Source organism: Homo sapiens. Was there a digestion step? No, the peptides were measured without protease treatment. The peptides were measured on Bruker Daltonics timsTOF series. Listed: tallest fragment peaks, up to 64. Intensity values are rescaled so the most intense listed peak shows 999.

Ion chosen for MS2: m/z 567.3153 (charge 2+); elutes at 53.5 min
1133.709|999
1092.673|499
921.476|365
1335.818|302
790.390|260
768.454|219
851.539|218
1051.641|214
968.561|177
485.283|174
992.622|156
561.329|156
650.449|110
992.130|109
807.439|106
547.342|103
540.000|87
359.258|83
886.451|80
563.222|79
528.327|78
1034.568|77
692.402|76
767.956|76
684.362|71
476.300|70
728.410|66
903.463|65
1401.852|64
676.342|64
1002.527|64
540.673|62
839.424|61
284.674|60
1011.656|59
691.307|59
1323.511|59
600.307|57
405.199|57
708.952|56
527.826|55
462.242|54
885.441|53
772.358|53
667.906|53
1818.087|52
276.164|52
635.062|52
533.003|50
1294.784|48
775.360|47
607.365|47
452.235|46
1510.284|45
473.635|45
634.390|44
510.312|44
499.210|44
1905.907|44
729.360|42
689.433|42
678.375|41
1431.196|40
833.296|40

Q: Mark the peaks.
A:
y3 359.258
y5 692.402
y6 807.439
y7 921.476
y8 1034.568
b6 775.360
b7 903.463
b7 2+ 452.235
b8 1002.527
y6-NH3 790.390
b7-H2O 885.441
b7-NH3 886.451

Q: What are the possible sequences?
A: VINDWFKVL
Confidence: near certain

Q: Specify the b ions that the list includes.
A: b6, b7 and b8.

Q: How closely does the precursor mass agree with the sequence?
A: The error is -10.6 ppm relative to the theoretical m/z of 567.3213.